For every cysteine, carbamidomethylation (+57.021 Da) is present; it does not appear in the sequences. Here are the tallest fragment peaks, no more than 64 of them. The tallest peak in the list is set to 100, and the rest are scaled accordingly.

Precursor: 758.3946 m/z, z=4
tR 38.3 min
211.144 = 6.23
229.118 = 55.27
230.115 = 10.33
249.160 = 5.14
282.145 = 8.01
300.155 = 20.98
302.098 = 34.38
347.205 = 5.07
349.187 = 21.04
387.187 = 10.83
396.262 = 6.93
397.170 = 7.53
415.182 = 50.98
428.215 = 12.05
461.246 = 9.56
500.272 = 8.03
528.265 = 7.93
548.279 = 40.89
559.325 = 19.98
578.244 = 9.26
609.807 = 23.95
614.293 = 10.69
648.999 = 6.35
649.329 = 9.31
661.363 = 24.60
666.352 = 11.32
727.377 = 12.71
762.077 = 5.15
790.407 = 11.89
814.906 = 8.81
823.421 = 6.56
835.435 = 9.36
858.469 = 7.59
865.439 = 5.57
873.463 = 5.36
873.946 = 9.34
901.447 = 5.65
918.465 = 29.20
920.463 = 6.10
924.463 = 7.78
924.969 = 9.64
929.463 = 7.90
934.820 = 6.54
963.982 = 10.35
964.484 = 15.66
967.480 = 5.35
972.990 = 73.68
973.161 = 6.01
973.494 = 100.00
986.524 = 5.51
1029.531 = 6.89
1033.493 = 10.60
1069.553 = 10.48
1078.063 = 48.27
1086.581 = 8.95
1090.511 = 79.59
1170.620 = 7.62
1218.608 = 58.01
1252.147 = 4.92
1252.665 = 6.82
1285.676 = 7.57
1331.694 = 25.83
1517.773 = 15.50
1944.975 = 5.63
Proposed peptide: IDADIYGKPIPTTQWIKGDQELSNTAR - very strong, 99%
Share of listed intensity explained: 91%
Peak assignments: 973.494 (b9+), 1090.511 (y10+), 972.990 (y17++), 1218.608 (y11+), 229.118 (b2+), 415.182 (b4+), 1078.063 (y19++), 548.279 (y5+), 302.098 (int. DAD), 918.465 (y8+), 1331.694 (y12+), 661.363 (y6+), 609.807 (y11++), 349.187 (int. YGK), 300.155 (b3+), 964.484 (y17-NH3++), 1517.773 (y13+), 727.377 (int. PTTQWI), 428.215 (int. PTTQ), 790.407 (y7+), 666.352 (y12++), 387.187 (a4+), 614.293 (int. PTTQW), 1033.493 (y9+), 1069.553 (b10-NH3+), 963.982 (y17-H2O++), 230.115 (int. TQ), 924.969 (y16++ isotope), 461.246 (y4+), 873.946 (y15++), 649.329 (y17+++ isotope), 1086.581 (b10+), 814.906 (y14-NH3++), 500.272 (a5+), 282.145 (b3-H2O+), 528.265 (b5+), 924.463 (y16++), 1170.620 (y21++), 397.170 (b4-H2O+), 396.262 (int. GKPI), 1029.531 (y18++), 823.421 (y14++), 934.820 (y25+++), 648.999 (y17+++), 211.144 (int. PI), 973.161 (y26+++), 901.447 (y8-NH3+), 1944.975 (y17+), 865.439 (y15-NH3++), 347.205 (y3+), 1252.147 (y22++)

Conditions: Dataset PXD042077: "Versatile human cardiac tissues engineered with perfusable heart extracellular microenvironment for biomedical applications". Origin (species): Sus scrofa domesticus. Recorded for this sample: material: decellularized heart extracellular matrix hydrogel. Enzyme used for proteolysis: trypsin. Spectra were recorded on Q Exactive HF using HCD fragmentation.